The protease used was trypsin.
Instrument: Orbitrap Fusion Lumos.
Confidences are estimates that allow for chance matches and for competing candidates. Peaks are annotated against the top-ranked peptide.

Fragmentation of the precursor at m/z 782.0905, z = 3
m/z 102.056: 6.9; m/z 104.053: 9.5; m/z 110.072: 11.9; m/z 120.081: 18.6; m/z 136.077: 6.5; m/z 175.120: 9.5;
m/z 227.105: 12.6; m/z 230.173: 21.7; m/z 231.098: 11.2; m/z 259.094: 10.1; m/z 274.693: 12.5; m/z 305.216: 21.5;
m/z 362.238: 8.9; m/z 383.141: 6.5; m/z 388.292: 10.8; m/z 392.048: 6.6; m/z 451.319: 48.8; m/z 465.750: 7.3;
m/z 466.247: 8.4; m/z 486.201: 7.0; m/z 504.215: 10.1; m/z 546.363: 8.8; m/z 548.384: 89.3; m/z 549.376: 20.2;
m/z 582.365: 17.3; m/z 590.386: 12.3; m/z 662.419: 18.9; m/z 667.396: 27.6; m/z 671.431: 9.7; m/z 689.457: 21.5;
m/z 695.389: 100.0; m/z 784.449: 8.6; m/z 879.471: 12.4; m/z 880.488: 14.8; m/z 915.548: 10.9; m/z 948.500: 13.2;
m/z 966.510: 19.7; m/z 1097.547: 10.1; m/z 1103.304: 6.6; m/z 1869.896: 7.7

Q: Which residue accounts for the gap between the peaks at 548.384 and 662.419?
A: The two peaks differ by 114.035; this matches asparagine (N), residue mass 114.043.

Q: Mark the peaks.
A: 451.319 -> y1 | 548.384 -> y2 | 274.693 -> y2(2+) | 662.419 -> y3 | 362.238 -> b1 | 695.389 -> b3 | 879.471 -> b5 | 966.510 -> b6 | 1097.547 -> b7 | 948.500 -> b6-H2O | 667.396 -> a3 | 231.098 -> int(TE) | 259.094 -> int(EE) | 504.215 -> int(PSSMT) | 102.056 -> imm(E) | 104.053 -> imm(M) | 120.081 -> imm(F) | 305.216 -> intact tag

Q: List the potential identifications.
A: [+304.2071]-GWFPSSMTEEILNPK[+304.2071] [confident, 99%]

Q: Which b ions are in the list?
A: b1, b3, b5, b6 and b7.

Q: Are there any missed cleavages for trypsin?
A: None were missed.

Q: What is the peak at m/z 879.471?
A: At m/z 879.471: b5, corresponding to the first 5 residues (GWFPS), charge 1+.

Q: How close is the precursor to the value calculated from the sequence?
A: Computed m/z 782.0883, giving +2.8 ppm error.